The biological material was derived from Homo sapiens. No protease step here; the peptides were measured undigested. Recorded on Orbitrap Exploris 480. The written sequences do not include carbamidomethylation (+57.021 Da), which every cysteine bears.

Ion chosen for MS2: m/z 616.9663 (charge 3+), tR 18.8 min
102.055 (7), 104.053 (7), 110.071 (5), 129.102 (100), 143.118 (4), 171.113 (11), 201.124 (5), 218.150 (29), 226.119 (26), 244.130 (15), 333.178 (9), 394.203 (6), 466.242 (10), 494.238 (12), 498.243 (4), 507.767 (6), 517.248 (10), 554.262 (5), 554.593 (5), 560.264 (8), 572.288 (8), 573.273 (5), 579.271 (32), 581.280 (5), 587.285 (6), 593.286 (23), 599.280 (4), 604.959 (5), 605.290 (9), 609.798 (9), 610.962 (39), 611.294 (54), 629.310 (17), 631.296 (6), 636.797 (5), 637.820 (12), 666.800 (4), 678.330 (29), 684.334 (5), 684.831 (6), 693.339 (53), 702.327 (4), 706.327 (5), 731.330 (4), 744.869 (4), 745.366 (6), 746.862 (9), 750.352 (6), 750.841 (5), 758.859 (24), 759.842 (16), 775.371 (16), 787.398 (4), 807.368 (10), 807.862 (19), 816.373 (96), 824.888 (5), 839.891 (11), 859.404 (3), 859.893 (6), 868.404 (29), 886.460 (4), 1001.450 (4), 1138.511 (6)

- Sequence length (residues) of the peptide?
  16 residues.

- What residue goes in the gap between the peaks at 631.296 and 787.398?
  Gap of 156.102 observed, consistent with residue mass 156.101 for arginine (R).

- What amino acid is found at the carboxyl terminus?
  A = alanine.

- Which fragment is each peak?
  y2+ +KA = 218.150, y3+ +D = 333.178, y6+ +NQM = 706.327, y10++ = 609.798, y11++ +H = 678.330, y12++ +H = 746.862, y13++ +G = 775.371, y13+++ = 517.248, y14++ +E = 839.891, y14+++ = 560.264, y15++ +G = 868.404, y15+++ = 579.271, b2+ +LG = 171.113, b5+ +EGH = 494.238, b6+ +H = 631.296, b7+ +R = 787.398, b7++ = 394.203, b8+ +V = 886.460, b9++ +Q = 507.767, b10++ +E = 572.288, b11++ +N = 629.310, b12++ +Q = 693.339, b13++ +M = 758.859, b14++ +D = 816.373, y2-NH3+ = 201.124, y15-H2O++ = 859.404, y15-NH3++ = 859.893, b12-H2O++ = 684.334, b12-NH3++ = 684.831, b13-NH3++ = 750.352, b14-H2O++ = 807.368, b14-NH3++ = 807.862, a2+ = 143.118, a5+ = 466.242, parent-H2O+++ = 610.962, parent-NH3+++ = 611.294, int(DK) = 244.130, imm. E = 102.055, imm. M = 104.053, imm. H = 110.071

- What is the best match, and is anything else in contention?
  {"LGEGHHRVQENQMDKA": "confident"}